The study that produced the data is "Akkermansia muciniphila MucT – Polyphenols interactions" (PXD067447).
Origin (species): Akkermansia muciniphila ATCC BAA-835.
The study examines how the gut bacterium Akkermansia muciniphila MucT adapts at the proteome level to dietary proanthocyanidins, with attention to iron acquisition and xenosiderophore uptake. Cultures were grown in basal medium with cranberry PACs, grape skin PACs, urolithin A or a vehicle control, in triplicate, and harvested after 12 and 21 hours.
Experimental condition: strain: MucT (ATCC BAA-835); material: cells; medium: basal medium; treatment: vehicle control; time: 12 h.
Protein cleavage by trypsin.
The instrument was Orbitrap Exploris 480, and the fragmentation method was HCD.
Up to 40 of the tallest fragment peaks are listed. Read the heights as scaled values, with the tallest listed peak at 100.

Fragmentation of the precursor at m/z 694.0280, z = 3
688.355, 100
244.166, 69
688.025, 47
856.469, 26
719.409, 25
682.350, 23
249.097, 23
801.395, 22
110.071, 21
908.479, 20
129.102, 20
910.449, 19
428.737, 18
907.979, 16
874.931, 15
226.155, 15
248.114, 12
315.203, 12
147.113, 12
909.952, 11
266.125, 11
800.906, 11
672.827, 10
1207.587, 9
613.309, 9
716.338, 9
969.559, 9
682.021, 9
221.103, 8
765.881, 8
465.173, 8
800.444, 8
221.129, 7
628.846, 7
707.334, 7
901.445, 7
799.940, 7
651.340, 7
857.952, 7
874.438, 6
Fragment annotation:
- 147.113: y1
- 244.166: y2
- 315.203: y3
- 719.409: y7
- 856.469: y8
- 428.737: y8(2+)
- 969.559: y9
- 628.846: y11(2+)
- 799.940: y14(2+)
- 907.979: y16(2+)
- 651.340: y17(3+)
- 266.125: b2
- 129.102: y1-H2O
- 226.155: y2-H2O
- 248.114: b2-H2O
- 249.097: b2-NH3
- 465.173: b4-NH3
- 1207.587: b10-NH3
- 672.827: b11-NH3(2+)
- 716.338: b12-NH3(2+)
- 800.906: b14-H2O(2+)
- 801.395: b14-NH3(2+)
- 874.438: b15-H2O(2+)
- 874.931: b15-NH3(2+)
- 909.952: b16-H2O(2+)
- 910.449: b16-NH3(2+)
- 688.025: precursor-H2O(3+)
- 688.355: precursor-NH3(3+)
- 110.071: Imm-H
- 800.444: y14(2+) 13C
- 908.479: y16(2+) 13C
Peptide candidates:
  QHTDKVDC(pam)LLHSVAFAPK (70%)